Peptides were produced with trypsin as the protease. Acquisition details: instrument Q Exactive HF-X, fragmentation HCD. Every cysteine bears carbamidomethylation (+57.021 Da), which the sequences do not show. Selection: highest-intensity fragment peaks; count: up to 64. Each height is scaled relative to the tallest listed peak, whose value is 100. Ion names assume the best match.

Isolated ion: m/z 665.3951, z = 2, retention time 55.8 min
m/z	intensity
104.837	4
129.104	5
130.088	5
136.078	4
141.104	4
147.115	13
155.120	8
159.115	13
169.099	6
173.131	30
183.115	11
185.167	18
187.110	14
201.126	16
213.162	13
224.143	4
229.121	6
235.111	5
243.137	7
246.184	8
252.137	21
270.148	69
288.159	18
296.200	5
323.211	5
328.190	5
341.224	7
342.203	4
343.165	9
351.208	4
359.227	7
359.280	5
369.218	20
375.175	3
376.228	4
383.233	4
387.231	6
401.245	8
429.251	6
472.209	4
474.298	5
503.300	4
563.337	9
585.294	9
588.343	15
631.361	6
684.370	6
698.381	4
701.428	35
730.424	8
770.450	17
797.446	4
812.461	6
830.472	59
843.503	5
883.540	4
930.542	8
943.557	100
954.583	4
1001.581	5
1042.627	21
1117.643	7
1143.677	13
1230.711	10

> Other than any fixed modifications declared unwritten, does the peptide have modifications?
No, there is none to report.

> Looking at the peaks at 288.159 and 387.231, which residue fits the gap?
The distance between the peaks is 99.072, which fits the residue mass of valine (V), 99.068.

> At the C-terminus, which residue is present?
Lysine, written K.

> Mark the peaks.
147.115 = y(1), 246.184 = y(2), 474.298 = y(4), 588.343 = y(5), 701.428 = y(6), 830.472 = y(7), 943.557 = y(8), 1042.627 = y(9), 1143.677 = y(10), 1230.711 = y(11), 187.110 = b(2), 288.159 = b(3), 387.231 = b(4), 129.104 = y(1)-H2O, 130.088 = y(1)-NH3, 812.461 = y(7)-H2O, 563.337 = y(10)-H2O^2, 169.099 = b(2)-H2O, 270.148 = b(3)-H2O, 369.218 = b(4)-H2O, 159.115 = a(2), 173.131 = TV-CO internal, 183.115 = TV-H2O internal, 185.167 = VL-CO internal, 201.126 = TV internal, 213.162 = VL internal, 243.137 = LE internal, 343.165 = LND internal, 401.245 = STVL internal, 472.209 = ELND internal

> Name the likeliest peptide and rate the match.
VSTVLELNDLVK
Reliability: very strong
Probable second peptide in the scan: LDVASLVQGTGIR, charge 2, m/z 664.89; its peaks: 229.121 = b(2), 328.190 = b(3), 503.300 = y(5), 631.361 = y(6), 930.542 = y(9), 1001.581 = y(10)